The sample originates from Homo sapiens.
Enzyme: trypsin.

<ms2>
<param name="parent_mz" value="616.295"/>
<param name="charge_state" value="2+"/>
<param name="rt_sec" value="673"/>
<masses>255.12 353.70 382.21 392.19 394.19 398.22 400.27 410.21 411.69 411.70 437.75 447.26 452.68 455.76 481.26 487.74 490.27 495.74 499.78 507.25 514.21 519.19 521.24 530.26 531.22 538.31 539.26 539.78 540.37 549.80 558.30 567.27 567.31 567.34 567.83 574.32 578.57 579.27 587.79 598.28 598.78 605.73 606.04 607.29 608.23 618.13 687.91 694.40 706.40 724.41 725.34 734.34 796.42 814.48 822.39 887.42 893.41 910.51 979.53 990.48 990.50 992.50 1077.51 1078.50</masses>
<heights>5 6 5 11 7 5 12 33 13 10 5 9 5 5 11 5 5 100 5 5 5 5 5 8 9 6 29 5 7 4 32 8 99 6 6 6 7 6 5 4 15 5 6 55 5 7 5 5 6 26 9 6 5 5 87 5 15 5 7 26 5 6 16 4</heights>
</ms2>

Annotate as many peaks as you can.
{"y3+ +PKR": 400.27, "y4+ +S(+79.97)": 567.27, "y6+ +AS": 725.34, "y7+ +P": 822.39, "y7++": 411.69, "y8+ +A": 893.41, "y9+ +P": 990.48, "y9++": 495.74, "y10+ +S": 1077.51, "y10++": 539.26, "y11++ +P": 587.79, "b5+": 410.21, "b6+ +P": 507.25, "y7-H3PO4+": 724.41, "y8-H3PO4++": 398.22, "y10-H3PO4+": 979.53, "y10-H3PO4++": 490.27, "y10-H2O++": 530.26, "y11-NH3++": 579.27, "b5-H2O+": 392.19, "b9-H3PO4+": 734.34, "a5+": 382.21, "precursor-H3PO4++": 567.31, "precursor-H2O++": 607.29}

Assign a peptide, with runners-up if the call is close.
GPSPAPASS(+79.97)PKR [secure]

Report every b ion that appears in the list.
b5 and b6.

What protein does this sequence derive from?
Splicing factor, arginine/serine-rich 19 (SCAF1, Q9H7N4), residues 717 to 728.

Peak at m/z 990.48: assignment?
You are looking at y9+ at m/z 990.48, which corresponds to the last 9 residues (PAPASSPKR), charge 1+.